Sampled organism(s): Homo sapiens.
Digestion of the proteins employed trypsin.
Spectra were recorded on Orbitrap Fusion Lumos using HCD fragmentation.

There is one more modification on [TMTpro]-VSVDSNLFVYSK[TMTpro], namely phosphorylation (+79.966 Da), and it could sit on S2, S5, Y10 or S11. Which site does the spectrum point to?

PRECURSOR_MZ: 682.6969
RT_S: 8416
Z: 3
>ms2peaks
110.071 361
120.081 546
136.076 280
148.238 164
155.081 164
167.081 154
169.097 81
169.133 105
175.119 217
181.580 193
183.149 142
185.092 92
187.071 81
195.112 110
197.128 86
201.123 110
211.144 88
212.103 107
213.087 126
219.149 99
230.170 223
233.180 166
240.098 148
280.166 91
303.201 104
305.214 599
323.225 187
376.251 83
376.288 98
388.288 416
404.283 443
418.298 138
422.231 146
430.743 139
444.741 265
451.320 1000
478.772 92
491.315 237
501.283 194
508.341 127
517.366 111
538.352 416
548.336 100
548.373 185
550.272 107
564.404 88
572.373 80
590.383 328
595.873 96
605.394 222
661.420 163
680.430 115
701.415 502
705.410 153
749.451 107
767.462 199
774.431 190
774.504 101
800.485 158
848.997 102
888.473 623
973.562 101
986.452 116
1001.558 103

S5, not S2, is consistent with b2 at 491.315, b3 at 590.383 and b4 at 705.410. The site that agrees with y3 at 701.415, y4 at 800.485 and b6 at 986.452 is S5 and not Y10. y2 at 538.352, y3 at 701.415 and y4 at 800.485 will fit S5 but will not fit S11. [TMTpro]-VSVDS[Phospho]NLFVYSK[TMTpro], modified at S5.

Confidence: confident, 99%
Annotated peaks: 120.081 is F immonium, 136.076 is Y immonium, 305.214 is tag ion, 376.288 is a1, 404.283 is b1, 451.320 is y1, 491.315 is b2, 538.352 is y2, 572.373 is b3-H2O, 590.383 is b3, 701.415 is y3, 705.410 is b4, 774.431 is b5-H3PO4, 800.485 is y4, 888.473 is b6-H3PO4, 986.452 is b6, 1001.558 is b7-H3PO4